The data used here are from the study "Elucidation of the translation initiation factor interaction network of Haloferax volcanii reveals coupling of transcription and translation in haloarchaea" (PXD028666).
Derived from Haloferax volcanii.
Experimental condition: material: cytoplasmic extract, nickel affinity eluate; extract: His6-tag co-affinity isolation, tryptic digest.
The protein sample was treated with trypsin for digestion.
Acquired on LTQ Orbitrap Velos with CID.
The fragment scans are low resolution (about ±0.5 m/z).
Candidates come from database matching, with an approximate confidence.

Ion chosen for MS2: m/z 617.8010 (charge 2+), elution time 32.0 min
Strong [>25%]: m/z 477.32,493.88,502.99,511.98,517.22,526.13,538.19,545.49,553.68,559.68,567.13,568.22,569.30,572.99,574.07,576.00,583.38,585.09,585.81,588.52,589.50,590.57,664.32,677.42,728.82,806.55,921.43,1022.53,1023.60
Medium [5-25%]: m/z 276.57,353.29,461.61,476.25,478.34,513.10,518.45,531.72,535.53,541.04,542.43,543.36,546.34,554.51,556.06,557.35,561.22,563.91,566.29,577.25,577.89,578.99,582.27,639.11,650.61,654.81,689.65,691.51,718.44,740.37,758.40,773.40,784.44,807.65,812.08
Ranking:
1. VLTDDDVSSGAR	99%
Modified residues: none; Formula: C49H83N15O22; Theoretical neutral mass: 1233.5837 Da; Intensity explained: 18%; Bonds covered: 6 of 11; Measured neutral mass: 1233.587 Da
Ion assignments:
ion	m/z
y5	477.32
y5 iso1	478.34
y10++	511.98
y11++	568.22
y7	691.51
b7-H2O	740.37
b7	758.40
y8	806.55
y8 iso1	807.65
y9	921.43
y10	1022.53